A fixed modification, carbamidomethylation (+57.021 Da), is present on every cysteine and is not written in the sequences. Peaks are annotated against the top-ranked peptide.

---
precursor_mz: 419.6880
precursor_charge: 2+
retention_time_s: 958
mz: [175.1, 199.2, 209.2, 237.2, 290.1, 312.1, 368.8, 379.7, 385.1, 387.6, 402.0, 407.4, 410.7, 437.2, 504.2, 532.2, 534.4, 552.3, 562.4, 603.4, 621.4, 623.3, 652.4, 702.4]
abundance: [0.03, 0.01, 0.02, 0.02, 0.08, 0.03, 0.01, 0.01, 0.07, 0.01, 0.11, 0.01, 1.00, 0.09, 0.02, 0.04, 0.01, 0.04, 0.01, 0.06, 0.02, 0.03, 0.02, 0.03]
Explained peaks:
m/z 175.1: y1 +R
m/z 290.1: y2 +D
m/z 437.2: y3 +F
m/z 552.3: y4 +D
m/z 623.3: y5 +A
m/z 312.1: y5++
m/z 402.0: b4
m/z 385.1: b4-NH3
m/z 532.2: b5-NH3
m/z 410.7: parent-H2O++
Suggested sequence: QSADFDR
Conf.: 99%
Chemical formula: C34H51N11O14; Calculated monoisotopic mass: 837.3617 Da; Precursor mass error: -0.3 ppm; Share of listed intensity explained: 86%; Cleavages seen: 5 of 6; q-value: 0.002; Stretches of unproven order: Q1-S2

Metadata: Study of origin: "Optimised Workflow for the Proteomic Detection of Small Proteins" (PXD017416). Sample source (organism): Bacillus subtilis subsp. subtilis str. 168. Recorded for this sample: strain: 168 trp+; material: cells; extract: trypsin digest; method: LTQ Orbitrap Elite, CID. The protease used was trypsin. The spectra were recorded with CID fragmentation. The fragment scans are low resolution (about ±0.5 m/z).